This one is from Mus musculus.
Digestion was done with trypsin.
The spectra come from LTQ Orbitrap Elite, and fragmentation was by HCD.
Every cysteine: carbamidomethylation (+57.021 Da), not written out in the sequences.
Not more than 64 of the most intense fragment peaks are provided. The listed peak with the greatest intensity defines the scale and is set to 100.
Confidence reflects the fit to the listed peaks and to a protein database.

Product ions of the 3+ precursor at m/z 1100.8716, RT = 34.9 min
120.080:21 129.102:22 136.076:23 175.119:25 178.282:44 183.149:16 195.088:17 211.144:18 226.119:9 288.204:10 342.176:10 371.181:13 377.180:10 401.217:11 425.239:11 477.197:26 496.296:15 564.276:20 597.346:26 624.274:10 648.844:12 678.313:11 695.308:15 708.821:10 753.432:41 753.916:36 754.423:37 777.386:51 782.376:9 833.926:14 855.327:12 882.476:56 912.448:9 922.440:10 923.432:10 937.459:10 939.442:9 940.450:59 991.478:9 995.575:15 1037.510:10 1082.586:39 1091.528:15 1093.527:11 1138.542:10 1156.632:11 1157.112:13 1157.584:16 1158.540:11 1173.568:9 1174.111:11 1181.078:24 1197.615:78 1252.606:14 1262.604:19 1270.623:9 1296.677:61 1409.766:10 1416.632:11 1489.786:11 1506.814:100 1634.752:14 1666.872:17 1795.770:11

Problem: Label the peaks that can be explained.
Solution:
175.119	y1 +R
288.204	y2 +L
496.296	y4 +HA
597.346	y5 +T
753.432	y7 +GV
882.476	y8 +E
995.575	y9 +I
1082.586	y10 +S
1197.615	y11 +D
1296.677	y12 +V
648.844	y12^2
1409.766	y13 +I
1506.814	y14 +P
753.916	y14^2
1666.872	y15 +C
833.926	y15^2
1181.078	y21^2
1262.604	y22^2 +Y
401.217	b4
564.276	b5 +Y
678.313	b6 +N
777.386	b7 +V
940.450	b8 +Y
1037.510	b9 +P
1138.542	b10 +T
1416.632	b12 +YD
708.821	b12^2
1634.752	b14 +FA
1489.786	y14-NH3
991.478	y18-H2O^2
922.440	b8-H2O
923.432	b8-NH3
912.448	a8
183.149	internal-PI-CO
211.144	internal-PI
377.180	internal-YNV
425.239	internal-PIVD
477.197	internal-PTYD
120.080	F immonium
136.076	Y immonium
754.423	y14^2+i

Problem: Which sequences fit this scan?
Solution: TGNKYNVYPTYDFACPIVDSIEGVTHALR, probability 99%

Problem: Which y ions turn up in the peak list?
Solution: y1, y2, y4, y5, y7, y8, y9, y10, y11, y12, y13, y14, y15, y21 and y22.

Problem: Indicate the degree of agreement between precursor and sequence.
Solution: The theoretical value, m/z 1100.8713, yields a relative error of +0.3 ppm.

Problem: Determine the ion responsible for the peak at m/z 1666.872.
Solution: m/z 1666.872 is y15: the last 15 residues (CPIVDSIEGVTHALR), charge 1+.